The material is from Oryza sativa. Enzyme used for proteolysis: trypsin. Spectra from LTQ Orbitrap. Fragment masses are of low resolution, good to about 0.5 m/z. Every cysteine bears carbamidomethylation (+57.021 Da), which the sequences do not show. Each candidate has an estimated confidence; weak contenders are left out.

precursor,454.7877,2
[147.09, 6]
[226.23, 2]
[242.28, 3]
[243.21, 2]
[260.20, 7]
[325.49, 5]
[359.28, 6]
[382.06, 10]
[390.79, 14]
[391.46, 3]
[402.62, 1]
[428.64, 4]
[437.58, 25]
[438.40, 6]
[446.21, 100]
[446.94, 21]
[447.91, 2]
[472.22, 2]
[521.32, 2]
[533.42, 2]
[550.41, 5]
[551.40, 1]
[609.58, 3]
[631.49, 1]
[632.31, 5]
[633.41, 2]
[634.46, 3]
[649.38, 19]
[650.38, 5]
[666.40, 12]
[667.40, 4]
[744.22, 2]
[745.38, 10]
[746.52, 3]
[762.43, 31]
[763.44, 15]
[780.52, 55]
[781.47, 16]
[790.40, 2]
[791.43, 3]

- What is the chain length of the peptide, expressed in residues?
  Peptide length = 8 residues.

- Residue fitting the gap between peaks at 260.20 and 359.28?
  The match is valine (V): gap 99.08, residue mass 99.07.

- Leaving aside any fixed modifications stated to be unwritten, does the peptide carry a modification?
  The answer is no.

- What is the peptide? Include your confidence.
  {"KNGHIVIK": 0.99}

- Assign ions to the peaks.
  147.09,y1
260.20,y2
359.28,y3
472.22,y4
666.40,y6
780.52,y7
390.79,y7^2+
550.41,b5
649.38,b6
762.43,b7
242.28,y2-H2O
533.42,b5-NH3
632.31,b6-NH3
745.38,b7-NH3
446.21,prec-H2O^2+
551.40,b5 isotope
633.41,b6-NH3 isotope
650.38,b6 isotope
667.40,y6 isotope
746.52,b7-NH3 isotope
781.47,y7 isotope

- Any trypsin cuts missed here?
  1 in total, after K1.

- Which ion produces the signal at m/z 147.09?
  The m/z 147.09 peak is y1, meaning the last residue (K), charge 1+.

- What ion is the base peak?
  The signal at m/z 446.21 is annotated prec-H2O^2+: the whole peptide after loss of water.